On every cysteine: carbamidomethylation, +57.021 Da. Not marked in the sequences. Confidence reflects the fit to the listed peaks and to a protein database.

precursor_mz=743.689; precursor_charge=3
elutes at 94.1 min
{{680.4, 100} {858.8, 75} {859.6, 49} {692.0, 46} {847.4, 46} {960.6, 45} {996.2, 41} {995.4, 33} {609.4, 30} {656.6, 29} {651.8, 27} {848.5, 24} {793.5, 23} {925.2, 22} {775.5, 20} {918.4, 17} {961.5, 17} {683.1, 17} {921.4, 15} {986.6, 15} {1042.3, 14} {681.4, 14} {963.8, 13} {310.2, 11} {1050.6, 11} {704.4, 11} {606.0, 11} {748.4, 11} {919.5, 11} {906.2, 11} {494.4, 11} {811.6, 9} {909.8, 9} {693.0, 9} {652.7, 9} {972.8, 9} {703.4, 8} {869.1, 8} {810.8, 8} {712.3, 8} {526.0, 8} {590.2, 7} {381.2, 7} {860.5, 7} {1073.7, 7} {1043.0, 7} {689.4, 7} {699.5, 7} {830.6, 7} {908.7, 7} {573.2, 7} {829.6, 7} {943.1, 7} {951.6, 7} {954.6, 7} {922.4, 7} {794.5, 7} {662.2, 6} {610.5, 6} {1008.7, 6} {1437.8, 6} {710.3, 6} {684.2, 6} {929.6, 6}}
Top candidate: WVDPSYVATCEQIADLAYK
Posterior probability: 99%
Mods: only the fixed ones; Intensity explained: 56%; Protein: DHH family phosphoesterase (mhp006, Q602E4); Order taken from the database: W1-V2, D3-Y6
Peaks accounted for:
m/z 310.2: y2
m/z 381.2: y3
m/z 494.4: y4
m/z 526.0: y9^2
m/z 590.2: b10^2
m/z 606.0: y10^2
m/z 609.4: y5
m/z 610.5: y5 13C
m/z 656.6: y11^2
m/z 680.4: y6
m/z 681.4: y6 13C
m/z 692.0: y12^2
m/z 748.4: b6
m/z 775.5: b13^2 or y7-H2O
m/z 793.5: y7
m/z 794.5: y7 13C
m/z 810.8: b14^2
m/z 847.4: b7
m/z 848.5: b7 13C
m/z 906.2: y16-H2O^2
m/z 918.4: b8
m/z 919.5: b8 13C
m/z 921.4: y8
m/z 922.4: y8 13C
m/z 925.2: b16^2
m/z 951.6: b17-H2O^2
m/z 960.6: b17^2
m/z 972.8: y17^2
m/z 1042.3: b18^2
m/z 1050.6: y9

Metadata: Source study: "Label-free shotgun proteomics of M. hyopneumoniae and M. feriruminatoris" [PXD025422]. The study's record names Mesomycoplasma hyopneumoniae 232 and Mycoplasma feriruminatoris. Proteolysis: trypsin. Spectra were acquired by CID fragmentation; the instrument was LTQ Orbitrap Velos. Fragment m/z values are accurate only to about 0.5.